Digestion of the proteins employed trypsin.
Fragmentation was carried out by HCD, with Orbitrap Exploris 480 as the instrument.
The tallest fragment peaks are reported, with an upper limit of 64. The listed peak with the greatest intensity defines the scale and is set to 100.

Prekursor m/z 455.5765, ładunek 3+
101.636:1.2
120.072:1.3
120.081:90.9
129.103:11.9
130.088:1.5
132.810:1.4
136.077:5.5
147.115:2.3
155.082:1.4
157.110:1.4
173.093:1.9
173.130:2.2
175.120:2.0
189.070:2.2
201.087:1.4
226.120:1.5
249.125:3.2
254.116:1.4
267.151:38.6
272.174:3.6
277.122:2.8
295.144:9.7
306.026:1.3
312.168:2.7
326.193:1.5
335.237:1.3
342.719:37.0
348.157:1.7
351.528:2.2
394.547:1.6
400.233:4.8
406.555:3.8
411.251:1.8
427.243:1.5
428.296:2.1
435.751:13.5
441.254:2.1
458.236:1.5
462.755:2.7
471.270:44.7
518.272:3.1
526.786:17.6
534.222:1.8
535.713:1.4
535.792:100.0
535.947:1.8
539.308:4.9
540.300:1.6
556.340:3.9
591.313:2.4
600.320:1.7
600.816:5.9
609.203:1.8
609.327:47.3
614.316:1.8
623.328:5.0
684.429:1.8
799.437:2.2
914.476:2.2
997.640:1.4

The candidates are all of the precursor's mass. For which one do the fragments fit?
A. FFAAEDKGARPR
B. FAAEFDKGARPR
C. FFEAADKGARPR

C
Matches among the b and y ions: 9 for A, 7 for B and 11 for C.

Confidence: confident
Annotated peaks: 175.120 y1 | 272.174 y2 | 556.340 y5 | 684.429 y6 | 342.719 y6²⁺ | 400.233 y7²⁺ | 435.751 y8²⁺ | 471.270 y9²⁺ | 535.792 y10²⁺ | 609.327 y11²⁺ | 406.555 y11³⁺ | 295.144 b2 | 157.110 y1-H2O | 411.251 y3-NH3 | 539.308 y5-NH3 | 462.755 y9-NH3²⁺ | 526.786 y10-H2O²⁺ | 600.320 y11-H2O²⁺ | 600.816 y11-NH3²⁺ | 267.151 a2 | 173.093 internal EA-CO | 201.087 internal EA | 249.125 internal FE-CO | 277.122 internal FE | 348.157 internal FEA | 120.081 imm F